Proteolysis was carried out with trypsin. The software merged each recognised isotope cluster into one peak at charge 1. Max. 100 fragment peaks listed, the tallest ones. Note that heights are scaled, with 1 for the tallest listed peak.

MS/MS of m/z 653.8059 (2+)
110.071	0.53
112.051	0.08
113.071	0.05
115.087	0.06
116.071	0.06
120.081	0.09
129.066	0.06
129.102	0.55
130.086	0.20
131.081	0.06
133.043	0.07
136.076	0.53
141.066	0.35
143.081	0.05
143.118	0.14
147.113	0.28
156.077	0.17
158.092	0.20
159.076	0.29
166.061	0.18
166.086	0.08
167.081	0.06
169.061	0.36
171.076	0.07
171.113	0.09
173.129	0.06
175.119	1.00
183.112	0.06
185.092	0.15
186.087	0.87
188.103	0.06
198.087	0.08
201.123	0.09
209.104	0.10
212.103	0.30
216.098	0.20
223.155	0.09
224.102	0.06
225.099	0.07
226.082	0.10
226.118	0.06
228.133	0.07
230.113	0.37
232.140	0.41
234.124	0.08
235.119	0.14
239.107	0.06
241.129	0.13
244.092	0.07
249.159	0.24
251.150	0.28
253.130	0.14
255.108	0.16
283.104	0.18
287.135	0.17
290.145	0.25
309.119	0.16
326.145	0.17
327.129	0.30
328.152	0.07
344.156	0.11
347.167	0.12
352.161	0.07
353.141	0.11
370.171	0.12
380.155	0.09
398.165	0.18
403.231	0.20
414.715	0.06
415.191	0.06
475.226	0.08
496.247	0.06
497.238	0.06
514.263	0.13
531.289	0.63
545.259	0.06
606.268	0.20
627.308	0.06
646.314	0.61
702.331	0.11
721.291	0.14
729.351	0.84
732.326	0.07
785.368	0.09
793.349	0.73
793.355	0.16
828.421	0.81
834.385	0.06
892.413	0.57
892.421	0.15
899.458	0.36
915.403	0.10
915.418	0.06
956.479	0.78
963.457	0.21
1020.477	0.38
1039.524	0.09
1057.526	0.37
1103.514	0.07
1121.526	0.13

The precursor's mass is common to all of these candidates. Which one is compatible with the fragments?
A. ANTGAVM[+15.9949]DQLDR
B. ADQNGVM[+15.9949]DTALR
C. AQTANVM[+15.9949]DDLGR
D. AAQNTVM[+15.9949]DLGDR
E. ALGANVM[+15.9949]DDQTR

ANTGAVM[+15.9949]DQLDR, candidate A.

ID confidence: confident
Annotation:
y1 175.119
b2 186.087
y6-CH4SO 729.351
y7-CH4SO 828.421
y9-CH4SO 956.479
y6 793.349
y4 531.289
y5 646.314
y9 1020.477
TGA internal 230.113
y10-CH4SO 1057.526
y8-CH4SO 899.458
b2-NH3 169.061
b4-NH3 327.129
TGA-H2O internal 212.103
y2 290.145
y8 963.457
a2 158.092
y3 403.231
b5-NH3 398.165
b4-H2O 326.145
b3 287.135
y7 892.421
y10 1121.526
b6 514.263
b4 344.156
y10-H2O 1103.514
GAV internal 228.133
b6-NH3 497.238
b5 415.191
b6-H2O 496.247